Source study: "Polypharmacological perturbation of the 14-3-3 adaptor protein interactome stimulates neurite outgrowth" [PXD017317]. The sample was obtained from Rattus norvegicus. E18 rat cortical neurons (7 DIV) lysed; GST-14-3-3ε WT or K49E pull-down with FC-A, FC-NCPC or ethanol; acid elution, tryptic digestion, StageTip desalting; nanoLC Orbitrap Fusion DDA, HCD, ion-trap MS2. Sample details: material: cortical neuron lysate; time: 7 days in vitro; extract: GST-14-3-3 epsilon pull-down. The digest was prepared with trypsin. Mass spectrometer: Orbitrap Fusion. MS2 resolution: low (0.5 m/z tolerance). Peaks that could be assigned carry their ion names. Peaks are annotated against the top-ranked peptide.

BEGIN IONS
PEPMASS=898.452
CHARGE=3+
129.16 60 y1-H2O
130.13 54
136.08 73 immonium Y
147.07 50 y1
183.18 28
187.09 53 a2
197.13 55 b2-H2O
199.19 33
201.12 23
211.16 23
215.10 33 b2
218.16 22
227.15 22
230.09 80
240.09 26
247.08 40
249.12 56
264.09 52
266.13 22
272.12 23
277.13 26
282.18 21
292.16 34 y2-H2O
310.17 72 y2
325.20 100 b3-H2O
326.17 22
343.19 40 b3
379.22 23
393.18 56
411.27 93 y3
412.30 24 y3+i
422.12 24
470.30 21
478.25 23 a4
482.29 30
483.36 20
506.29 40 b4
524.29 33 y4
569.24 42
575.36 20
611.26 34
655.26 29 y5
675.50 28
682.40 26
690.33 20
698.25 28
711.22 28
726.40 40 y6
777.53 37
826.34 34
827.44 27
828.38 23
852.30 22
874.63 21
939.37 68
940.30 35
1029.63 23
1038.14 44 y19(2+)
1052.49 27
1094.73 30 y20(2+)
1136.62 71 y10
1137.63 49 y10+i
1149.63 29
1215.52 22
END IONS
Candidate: ITQYISGANC[Carbamidomethyl]AHQLPIAEAMLTYK
Confidence: secure, 99%
Mods: carbamidomethylation on C10
Theoretical neutral mass: 2692.3353 Da
Explained intensity: 44%
Bonds covered: 11 of 23
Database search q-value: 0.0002
Measured neutral mass: 2692.334 Da
Order taken from the database: I1-T2, S6-L14, P15-E18